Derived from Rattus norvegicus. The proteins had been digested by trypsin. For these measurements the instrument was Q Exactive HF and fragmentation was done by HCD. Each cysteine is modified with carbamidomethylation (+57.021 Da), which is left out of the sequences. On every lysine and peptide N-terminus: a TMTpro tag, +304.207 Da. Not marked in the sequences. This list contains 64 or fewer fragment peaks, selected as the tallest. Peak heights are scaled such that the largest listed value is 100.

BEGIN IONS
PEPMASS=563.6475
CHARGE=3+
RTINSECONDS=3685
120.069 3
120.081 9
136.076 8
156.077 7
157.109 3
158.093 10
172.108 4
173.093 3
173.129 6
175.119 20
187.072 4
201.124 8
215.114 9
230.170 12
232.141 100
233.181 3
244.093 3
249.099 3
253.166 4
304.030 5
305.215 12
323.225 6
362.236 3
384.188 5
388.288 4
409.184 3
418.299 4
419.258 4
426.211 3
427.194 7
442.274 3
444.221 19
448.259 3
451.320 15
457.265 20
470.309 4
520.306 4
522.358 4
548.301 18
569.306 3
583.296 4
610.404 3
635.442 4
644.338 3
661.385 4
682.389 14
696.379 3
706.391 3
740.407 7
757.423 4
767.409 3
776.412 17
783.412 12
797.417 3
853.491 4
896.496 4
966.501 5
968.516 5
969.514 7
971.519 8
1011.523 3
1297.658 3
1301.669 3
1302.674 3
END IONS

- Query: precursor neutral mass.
  Evaluating 3 × (m/z − 1.00728) gives 1687.921 Da.

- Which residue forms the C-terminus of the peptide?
  Arginine [R].

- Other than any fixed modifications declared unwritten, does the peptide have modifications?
  No, none to report.

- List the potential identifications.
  {"GGELDISLRPDGR": "near certain, 99%"}

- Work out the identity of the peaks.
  {"157.11": "y1-18", "158.09": "y1-17", "173.13": "IS-28 internal", "175.12": "y1", "187.07": "GE internal", "201.12": "IS internal", "215.11": "y2-17", "232.14": "y2", "305.22": "whole tag", "362.24": "b1", "419.26": "b2", "426.21": "y4-18", "427.19": "y4-17", "444.22": "y4", "448.26": "y8-18^2", "457.27": "y8^2", "470.31": "ISLR internal", "520.31": "a3", "548.30": "b3", "583.30": "y5-17", "661.39": "b4", "696.38": "y6-17", "776.41": "b5", "783.41": "y7-17", "896.50": "y8-17", "1011.52": "y9-17"}